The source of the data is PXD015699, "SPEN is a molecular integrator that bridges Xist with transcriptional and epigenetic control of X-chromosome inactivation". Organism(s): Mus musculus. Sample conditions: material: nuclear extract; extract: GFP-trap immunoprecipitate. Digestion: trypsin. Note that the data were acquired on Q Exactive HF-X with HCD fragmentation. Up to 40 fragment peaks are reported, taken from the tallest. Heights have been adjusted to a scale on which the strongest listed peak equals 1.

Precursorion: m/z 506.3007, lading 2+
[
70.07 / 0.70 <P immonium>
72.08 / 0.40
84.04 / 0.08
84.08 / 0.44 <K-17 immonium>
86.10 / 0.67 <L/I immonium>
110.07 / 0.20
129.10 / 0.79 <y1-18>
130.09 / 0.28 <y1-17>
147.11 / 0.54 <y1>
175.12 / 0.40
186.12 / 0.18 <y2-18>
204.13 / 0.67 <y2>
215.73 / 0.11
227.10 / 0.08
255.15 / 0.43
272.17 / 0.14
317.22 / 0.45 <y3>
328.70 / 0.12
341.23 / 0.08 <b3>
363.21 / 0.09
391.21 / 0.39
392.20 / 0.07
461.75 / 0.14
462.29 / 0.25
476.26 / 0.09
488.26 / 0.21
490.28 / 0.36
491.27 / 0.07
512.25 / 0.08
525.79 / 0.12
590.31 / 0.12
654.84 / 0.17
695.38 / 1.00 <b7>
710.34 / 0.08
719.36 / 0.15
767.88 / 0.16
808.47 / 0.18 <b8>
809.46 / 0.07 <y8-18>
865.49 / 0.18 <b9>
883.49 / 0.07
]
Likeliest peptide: LARAPADLGK 90%
Modifications: none; Calculated monoisotopic mass: 1010.5873 Da; Precursor mass error: -0.4 ppm; Cleavages seen: 4 of 9; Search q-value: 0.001; Protein match: Serine/threonine-protein kinase PLK1 (Plk1, Q07832); Species: Mus musculus